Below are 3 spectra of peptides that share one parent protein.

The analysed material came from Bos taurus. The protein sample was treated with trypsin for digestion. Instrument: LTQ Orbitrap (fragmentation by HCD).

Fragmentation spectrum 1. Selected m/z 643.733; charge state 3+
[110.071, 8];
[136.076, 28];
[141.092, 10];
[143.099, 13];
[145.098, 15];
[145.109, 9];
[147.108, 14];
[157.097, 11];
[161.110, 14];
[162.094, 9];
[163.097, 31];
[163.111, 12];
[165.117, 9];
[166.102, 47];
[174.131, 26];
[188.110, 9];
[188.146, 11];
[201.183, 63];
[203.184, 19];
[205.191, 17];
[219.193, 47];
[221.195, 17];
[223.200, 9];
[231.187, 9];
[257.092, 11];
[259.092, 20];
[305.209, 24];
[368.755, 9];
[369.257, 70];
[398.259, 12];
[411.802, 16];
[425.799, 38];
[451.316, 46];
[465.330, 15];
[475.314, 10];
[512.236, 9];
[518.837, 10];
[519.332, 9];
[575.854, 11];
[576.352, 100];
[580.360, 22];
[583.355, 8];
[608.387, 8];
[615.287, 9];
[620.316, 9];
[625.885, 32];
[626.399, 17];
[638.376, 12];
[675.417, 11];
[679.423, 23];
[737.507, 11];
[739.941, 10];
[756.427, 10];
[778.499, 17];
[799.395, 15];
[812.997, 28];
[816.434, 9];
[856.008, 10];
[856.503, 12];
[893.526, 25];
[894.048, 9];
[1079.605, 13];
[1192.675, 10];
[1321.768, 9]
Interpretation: [iTRAQ8plex]-K[iTRAQ8plex]IWDVVEK[iTRAQ8plex]
Estimated confidence: secure, 99%
Competing matches: n/a
Fragment ions: 305.209: whole tag, 369.257: b1++, 425.799: b2++, 451.316: y1, 518.837: b3++, 576.352: b4++, 580.360: y2, 625.885: b5++, 675.417: b6++, 679.423: y3, 737.507: b1, 739.941: b7++, 778.499: y4, 893.526: y5, 1079.605: y6, 1192.675: y7

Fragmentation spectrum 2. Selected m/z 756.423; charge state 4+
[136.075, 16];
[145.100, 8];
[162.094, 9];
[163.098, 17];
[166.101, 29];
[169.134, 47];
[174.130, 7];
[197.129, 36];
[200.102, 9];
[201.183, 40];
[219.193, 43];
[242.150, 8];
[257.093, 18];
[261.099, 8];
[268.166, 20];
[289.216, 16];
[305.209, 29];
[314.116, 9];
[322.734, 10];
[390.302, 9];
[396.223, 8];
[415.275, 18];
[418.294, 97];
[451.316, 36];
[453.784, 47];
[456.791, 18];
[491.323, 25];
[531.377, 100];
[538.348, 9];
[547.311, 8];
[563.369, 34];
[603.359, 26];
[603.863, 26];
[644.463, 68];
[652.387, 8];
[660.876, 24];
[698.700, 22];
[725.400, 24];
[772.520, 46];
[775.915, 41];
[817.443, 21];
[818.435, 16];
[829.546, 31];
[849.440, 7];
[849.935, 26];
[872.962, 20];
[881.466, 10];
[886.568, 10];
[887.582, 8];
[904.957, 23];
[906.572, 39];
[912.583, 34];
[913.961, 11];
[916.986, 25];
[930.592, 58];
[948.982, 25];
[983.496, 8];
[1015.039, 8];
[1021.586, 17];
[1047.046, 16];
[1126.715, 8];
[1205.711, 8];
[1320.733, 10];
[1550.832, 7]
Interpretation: [iTRAQ8plex]-ILLQGTPVAQM[Oxidation]TEDAIDGERLK[iTRAQ8plex]
Estimated confidence: secure, 99%
Competing matches: n/a
Fragment ions: 169.134: internal-PV-CO, 197.129: internal-PV, 200.102: internal-AQ, 242.150: internal-LQ, 268.166: internal-PVA, 305.209: whole tag, 390.302: a1, 396.223: internal-PVAQ, 418.294: b1, 451.316: y1, 453.784: y5++, 531.377: b2, 603.359: y8++, 603.863: y8++ M+1, 644.463: b3, 660.876: y9++, 725.400: y10++, 772.520: b4, 775.915: y11++, 829.546: b5, 849.440: y12++, 904.957: y13-NH3++, 906.572: y5, 912.583: b6-H2O, 916.986: y14-CH4SO++, 930.592: b6, 948.982: y14++, 1015.039: y16-CH4SO++, 1021.586: y6, 1047.046: y16++, 1126.715: b8, 1205.711: y8, 1320.733: y9, 1550.832: y11

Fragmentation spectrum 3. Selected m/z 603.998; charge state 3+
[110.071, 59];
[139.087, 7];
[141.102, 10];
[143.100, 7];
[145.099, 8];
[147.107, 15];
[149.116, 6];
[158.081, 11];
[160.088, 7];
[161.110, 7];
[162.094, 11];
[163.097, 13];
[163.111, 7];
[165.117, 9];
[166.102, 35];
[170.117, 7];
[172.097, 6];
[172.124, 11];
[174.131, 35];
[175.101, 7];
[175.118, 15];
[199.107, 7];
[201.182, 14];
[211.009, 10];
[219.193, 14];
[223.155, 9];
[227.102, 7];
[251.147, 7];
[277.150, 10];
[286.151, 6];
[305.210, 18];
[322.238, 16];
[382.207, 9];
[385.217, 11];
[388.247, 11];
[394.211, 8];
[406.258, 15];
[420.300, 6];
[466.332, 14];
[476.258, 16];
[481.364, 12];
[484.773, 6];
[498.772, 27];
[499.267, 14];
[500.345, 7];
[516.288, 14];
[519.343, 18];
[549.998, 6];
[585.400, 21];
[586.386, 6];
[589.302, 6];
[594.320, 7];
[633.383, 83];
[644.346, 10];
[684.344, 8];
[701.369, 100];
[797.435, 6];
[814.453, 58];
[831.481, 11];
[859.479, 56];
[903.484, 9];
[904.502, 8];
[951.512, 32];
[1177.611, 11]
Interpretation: [iTRAQ8plex]-TLNPEHLGQGGVQR
Estimated confidence: secure, 99%
Competing matches: n/a
Fragment ions: 110.071: imm. H, 175.118: y1, 199.107: internal-PE-CO, 223.155: internal-HL-CO, 227.102: internal-PE, 251.147: internal-HL, 286.151: y2-NH3, 305.210: whole tag, 385.217: y3-NH3, 406.258: b1, 476.258: y9++, 498.772: b6++, 499.267: y5-NH3, 516.288: y5, 519.343: b2, 589.302: y11++, 633.383: b3, 644.346: y6, 684.344: y7-NH3, 701.369: y7, 797.435: y8-NH3, 814.453: y8, 831.481: a5, 859.479: b5, 951.512: y9, 1177.611: y11

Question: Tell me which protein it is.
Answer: Complement C3 (C3, Q2UVX4).